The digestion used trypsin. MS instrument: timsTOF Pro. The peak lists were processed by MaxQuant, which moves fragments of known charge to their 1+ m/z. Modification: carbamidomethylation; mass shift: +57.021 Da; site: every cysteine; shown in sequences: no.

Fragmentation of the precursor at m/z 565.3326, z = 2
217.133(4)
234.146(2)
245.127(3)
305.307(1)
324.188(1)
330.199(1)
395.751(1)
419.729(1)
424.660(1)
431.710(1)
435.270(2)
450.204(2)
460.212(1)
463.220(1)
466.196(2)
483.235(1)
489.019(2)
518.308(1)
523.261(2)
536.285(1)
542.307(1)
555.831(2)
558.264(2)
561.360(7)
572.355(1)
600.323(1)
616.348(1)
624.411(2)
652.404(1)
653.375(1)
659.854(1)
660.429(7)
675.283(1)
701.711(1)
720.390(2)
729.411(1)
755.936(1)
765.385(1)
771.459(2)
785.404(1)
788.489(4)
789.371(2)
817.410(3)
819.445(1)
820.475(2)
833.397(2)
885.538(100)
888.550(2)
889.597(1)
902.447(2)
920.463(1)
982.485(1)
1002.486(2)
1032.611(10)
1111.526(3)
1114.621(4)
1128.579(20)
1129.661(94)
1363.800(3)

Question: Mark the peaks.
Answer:
a2: 217.13
y2: 234.15
b2: 245.13
y4: 561.36
int. PQVIK(+86.04): 652.40
y5: 660.43
y6-NH3: 771.46
y6: 788.49
y7: 885.54
y8: 1032.61
precursor: 1129.66

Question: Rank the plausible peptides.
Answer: PFPQVIK(+86.04)SK - strong, 85%

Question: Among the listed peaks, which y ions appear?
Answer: y2, y4, y5, y6, y7 and y8.

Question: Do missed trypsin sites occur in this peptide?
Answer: The peptide contains none.

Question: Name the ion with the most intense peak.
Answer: m/z 885.538 is labelled y7, which refers to the last 7 residues (PQVIKSK), charge 1+.

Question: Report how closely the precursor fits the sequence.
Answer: Computed m/z 565.3344, giving -3.2 ppm error.